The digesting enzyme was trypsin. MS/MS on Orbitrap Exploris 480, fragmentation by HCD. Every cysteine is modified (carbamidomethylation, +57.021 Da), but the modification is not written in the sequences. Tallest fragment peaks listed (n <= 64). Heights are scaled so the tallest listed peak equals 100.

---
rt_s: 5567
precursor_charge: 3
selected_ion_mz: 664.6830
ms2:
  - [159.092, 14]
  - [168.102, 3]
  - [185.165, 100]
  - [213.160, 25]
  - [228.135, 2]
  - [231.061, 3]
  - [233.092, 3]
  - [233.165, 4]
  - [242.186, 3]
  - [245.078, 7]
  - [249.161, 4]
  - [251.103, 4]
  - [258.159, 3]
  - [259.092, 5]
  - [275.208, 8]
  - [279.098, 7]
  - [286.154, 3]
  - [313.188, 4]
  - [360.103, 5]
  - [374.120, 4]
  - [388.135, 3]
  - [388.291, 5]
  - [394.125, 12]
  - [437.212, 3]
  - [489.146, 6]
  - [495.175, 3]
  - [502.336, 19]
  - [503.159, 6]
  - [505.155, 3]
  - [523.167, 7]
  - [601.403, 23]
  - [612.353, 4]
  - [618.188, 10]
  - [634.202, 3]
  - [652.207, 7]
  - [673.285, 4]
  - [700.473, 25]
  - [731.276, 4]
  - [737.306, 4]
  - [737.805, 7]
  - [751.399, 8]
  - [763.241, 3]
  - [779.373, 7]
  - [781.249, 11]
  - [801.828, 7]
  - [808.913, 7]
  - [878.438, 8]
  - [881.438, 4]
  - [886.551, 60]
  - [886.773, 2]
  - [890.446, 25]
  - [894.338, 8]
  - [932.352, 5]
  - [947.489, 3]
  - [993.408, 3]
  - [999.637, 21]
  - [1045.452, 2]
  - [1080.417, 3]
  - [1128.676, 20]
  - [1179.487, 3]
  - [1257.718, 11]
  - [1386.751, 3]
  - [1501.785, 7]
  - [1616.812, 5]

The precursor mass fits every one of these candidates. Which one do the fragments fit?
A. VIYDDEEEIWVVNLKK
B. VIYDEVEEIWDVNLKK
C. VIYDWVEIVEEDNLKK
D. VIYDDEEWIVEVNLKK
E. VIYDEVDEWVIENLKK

A, i.e. VIYDDEEEIWVVNLKK. b and y ions matched in the spectrum: 17 for A, 10 for B, 9 for C, 13 for D and 9 for E.

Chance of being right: 99%
Assignments:
275.208  y2 +KK
388.291  y3 +L
502.336  y4 +N
601.403  y5 +V
700.473  y6 +V
886.551  y7 +W
999.637  y8 +I
1128.676  y9 +E
1257.718  y10 +E
1386.751  y11 +E
1501.785  y12 +D
751.399  y12++
1616.812  y13 +D
808.913  y13++
890.446  y14++ +Y
213.160  b2 +VI
993.408  b8
881.438  y14-H2O++
185.165  a2
228.135  int(NL)
231.061  int(DD)
242.186  int(LK)
245.078  int(DE)
251.103  int(YD-CO)
258.159  int(WV-CO)
259.092  int(EE)
279.098  int(YD)
286.154  int(WV)
313.188  int(VVN)
360.103  int(DDE)
374.120  int(DEE)
388.135  int(EEE)
394.125  int(YDD)
489.146  int(DDEE)
503.159  int(DEEE)
523.167  int(YDDE)
159.092  imm. W